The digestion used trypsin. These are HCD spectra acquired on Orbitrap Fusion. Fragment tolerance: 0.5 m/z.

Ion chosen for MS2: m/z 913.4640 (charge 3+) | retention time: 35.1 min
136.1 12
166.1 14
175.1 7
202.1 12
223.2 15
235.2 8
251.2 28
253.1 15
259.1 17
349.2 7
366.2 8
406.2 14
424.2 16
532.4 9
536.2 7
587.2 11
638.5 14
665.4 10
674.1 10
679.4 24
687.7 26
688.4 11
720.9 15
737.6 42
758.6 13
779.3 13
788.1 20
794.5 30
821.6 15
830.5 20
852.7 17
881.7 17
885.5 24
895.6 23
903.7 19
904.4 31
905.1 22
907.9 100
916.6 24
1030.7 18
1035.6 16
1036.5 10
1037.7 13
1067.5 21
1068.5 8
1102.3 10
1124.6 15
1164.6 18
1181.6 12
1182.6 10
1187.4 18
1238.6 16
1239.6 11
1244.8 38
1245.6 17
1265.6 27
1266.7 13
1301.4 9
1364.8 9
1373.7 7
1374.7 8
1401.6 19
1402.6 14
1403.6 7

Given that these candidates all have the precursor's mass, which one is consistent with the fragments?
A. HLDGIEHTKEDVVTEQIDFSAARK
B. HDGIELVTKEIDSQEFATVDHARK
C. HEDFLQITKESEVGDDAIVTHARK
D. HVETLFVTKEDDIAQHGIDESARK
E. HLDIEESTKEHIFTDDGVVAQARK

The answer is A. Count of matched b and y ions: 28 for A, 6 for B, 4 for C, 4 for D and 9 for E.

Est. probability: 99%
Labelled peaks:
prec-H2O^3+	907.9
b13^2+	737.6
y22^2+	1244.8
y7	794.5
b2	251.2
y11	1265.6
b12^2+ or b18^3+	687.7
b16^2+	916.6
b8-H2O	885.5
y6	679.4
b14^2+	788.1
y21^2+	1187.4
y10	1164.6
b18^2+	1030.7
b15^2+	852.7
y9	1035.6
a2 or y4^2+	223.2
b11^2+	638.5
y11 isotope	1266.7
y18^2+	1037.7
y9 isotope	1036.5
y12-H2O^2+	674.1
b6	665.4
y19^2+	1102.3
y5	532.4
y12	1364.8
y23^2+	1301.4
b3	366.2
b12	1374.7
b3-NH3	349.2
b5	536.2